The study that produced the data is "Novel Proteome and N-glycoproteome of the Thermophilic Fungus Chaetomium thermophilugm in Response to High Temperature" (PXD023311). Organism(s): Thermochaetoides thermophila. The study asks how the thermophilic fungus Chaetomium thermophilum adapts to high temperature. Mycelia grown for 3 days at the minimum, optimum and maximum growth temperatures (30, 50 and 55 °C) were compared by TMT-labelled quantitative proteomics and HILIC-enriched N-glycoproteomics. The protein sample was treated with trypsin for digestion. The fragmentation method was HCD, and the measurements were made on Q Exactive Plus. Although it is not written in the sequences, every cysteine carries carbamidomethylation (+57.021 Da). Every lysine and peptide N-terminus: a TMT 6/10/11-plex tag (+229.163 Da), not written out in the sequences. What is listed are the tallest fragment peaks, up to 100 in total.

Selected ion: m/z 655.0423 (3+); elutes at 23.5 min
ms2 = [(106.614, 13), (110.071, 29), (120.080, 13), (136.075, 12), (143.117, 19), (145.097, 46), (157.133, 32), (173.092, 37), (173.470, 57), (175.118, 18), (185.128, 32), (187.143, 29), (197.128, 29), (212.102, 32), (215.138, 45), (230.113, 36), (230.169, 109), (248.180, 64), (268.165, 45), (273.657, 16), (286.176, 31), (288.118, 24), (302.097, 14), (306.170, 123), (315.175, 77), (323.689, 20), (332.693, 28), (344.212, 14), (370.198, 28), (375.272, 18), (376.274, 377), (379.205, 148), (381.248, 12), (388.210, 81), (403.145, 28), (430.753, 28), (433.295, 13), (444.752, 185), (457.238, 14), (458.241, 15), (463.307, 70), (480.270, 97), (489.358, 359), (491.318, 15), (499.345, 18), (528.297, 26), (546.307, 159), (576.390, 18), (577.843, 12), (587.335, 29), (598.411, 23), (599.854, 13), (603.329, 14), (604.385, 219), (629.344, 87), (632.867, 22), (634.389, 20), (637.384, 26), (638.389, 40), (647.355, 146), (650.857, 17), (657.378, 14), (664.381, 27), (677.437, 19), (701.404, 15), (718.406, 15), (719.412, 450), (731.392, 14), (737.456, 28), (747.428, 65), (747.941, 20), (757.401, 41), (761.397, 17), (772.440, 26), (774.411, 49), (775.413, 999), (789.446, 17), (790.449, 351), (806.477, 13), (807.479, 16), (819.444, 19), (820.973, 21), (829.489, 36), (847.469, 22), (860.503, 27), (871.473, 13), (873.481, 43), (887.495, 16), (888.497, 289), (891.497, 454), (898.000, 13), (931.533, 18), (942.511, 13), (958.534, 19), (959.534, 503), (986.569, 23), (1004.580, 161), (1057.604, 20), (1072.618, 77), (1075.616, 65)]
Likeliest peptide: NTTTQIAITADDLK (almost certain)
Modifications: only the fixed ones | Precursor mass error: +0.6 ppm | Share of listed intensity explained: 74% | Bond coverage: 12 of 13 | Protein: MMS19 nucleotide excision repair protein (CTHT_0009200, G0S092) | Residues: 293-306 | Species: Chaetomium thermophilum | Order not shown by the fragments: none
Peak labels:
ion	m/z
y(1)	376.27
y(2)	489.36
y(3)	604.39
y(4)	719.41
y(5)	790.45
y(6)	891.50
y(7)	1004.58
y(8)	1075.62
b(1)	344.21
b(3)	546.31
b(4)	647.36
b(5)	775.41
b(6)	888.50
b(7)	959.53
b(8)	1072.62
y(4)-H2O	701.40
y(5)-H2O	772.44
y(6)-H2O	873.48
y(7)-H2O	986.57
y(8)-H2O	1057.60
b(3)-H2O	528.30
b(4)-H2O	629.34
b(5)-H2O	757.40
b(6)-NH3	871.47
b(7)-NH3	942.51
a(6)	860.50
a(7)	931.53
internal-TA-CO	145.10
internal-IA-CO	157.13
internal-TA	173.09
internal-IA	185.13
internal-IT-CO	187.14
internal-IT-H2O	197.13
internal-TQ-H2O	212.10
internal-IT	215.14
internal-TQ	230.11
internal-AIT-H2O	268.17
internal-AIT	286.18
internal-TAD	288.12
internal-ADD	302.10
internal-TADD	403.15
cleaved tag	230.17